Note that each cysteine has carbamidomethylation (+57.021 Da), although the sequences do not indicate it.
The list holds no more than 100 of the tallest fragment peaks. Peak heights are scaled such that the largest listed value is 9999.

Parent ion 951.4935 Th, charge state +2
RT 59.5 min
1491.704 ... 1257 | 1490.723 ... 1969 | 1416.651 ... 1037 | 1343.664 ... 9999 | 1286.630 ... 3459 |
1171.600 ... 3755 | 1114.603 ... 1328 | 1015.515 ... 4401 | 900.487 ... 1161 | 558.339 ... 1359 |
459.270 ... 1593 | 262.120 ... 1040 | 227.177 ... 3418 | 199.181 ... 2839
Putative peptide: LIANFGN[Deamidated]GVDNIDVAAAAR
Confidence: 0.99
PTMs: deamidation on N7 | Monoisotopic mass: 1900.9643 Da | Error: +4.3 ppm | Intensity explained: 94% | Bond coverage: 10 of 18 | Protein: D-isomer specific 2-hydroxyacid dehydrogenases family protein (BruAb1_2150, Q57A89) | Position in protein: 75-93 | Protein's organism: Brucella abortus | Measured neutral mass: 1900.972 Da
Ions assigned:
1343.664 y14
1015.515 y10
1171.600 y12
1286.630 y13
227.177 b2
199.181 a2
1490.723 y15
459.270 y5
558.339 y6
1114.603 y11
900.487 y9
262.120 int NF

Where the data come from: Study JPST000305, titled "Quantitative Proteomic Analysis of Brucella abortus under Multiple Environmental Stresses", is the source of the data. Source species: Brucella abortus. The sample: strain: 104-M; material: cells. Enzyme: trypsin. MS/MS acquired on Q Exactive.